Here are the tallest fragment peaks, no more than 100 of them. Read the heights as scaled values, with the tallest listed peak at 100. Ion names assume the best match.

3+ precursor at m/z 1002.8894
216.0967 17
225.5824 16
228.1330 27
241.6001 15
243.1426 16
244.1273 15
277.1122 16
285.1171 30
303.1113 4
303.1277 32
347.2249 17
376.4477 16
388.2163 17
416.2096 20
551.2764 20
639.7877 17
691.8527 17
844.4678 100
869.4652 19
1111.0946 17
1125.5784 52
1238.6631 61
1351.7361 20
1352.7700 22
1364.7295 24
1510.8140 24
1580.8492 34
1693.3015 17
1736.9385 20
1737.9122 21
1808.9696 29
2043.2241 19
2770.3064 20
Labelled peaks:
347.2249	y3 +LSK
844.4678	y8
1125.5784	y10 +SH(+57.02)
1238.6631	y11 +I
1351.7361	y12 +I
1580.8492	y15 +ASA
1736.9385	y17 +GV
1111.0946	y23^2
303.1277	b3 +STN
416.2096	b4 +I
285.1171	b3-H2O
388.2163	a4
216.0967	internal TN
228.1330	internal NI
244.1273	internal SGV
Candidate sequences:
1. STNIGISLASGVVAGVASAIISH(+57.02)PADTLLSK (prob. 0.40)
2. another sequence or form (prob. 0.60)
Measured neutral mass: 3005.646 Da

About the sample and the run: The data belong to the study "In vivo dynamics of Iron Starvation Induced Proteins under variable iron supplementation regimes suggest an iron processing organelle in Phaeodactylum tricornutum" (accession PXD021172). The biological material was derived from Phaeodactylum tricornutum. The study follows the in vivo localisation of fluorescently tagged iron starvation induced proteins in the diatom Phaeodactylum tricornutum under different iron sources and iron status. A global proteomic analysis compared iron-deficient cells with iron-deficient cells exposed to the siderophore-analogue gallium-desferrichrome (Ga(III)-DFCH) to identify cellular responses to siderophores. Recorded for this sample: material: cells. Enzyme: trypsin. The experiment used Q Exactive Plus as its mass spectrometer.